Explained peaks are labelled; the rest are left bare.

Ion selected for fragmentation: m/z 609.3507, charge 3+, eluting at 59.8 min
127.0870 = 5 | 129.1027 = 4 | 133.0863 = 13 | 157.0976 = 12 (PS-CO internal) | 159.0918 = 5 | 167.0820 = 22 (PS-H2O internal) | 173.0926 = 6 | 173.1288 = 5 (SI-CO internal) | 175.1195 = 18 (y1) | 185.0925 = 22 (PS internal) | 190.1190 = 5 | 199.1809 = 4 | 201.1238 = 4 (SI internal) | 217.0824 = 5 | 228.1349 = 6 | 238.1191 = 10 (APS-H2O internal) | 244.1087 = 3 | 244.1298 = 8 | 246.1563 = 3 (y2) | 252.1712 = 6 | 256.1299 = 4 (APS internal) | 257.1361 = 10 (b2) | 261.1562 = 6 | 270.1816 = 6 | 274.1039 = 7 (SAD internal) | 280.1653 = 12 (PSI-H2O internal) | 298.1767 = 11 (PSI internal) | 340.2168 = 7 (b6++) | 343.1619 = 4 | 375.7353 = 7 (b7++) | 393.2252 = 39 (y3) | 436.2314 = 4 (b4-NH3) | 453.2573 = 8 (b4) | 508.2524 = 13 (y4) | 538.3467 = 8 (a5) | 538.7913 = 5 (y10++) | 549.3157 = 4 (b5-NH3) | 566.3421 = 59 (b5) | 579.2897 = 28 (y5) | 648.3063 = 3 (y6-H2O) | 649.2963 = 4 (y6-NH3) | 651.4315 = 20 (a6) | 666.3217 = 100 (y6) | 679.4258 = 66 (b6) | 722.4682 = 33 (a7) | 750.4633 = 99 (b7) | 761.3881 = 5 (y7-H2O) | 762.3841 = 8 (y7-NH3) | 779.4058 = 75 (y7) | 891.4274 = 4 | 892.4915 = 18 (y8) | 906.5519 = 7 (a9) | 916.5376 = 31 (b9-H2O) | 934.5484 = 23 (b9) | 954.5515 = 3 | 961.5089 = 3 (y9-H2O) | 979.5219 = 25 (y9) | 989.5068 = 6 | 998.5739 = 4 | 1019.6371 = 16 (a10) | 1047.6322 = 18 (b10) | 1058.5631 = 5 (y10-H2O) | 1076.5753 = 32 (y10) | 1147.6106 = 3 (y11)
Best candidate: [Carbamyl]-GRPVLIAPSILSADFAR
Reliability: very likely
Calculated mass: 1825.0210 Da | Precursor mass error: +5.1 ppm | Backbone bonds with an ion: 14 of 16 | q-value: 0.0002 | Taxon: Candidatus Nitrospira | Measured neutral mass: 1825.030 Da

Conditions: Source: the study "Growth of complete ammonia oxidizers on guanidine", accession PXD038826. The sample was obtained from Candidatus Nitrospira inopinata. For digestion, trypsin was used. Instrument and fragmentation method: Q Exactive HF, HCD.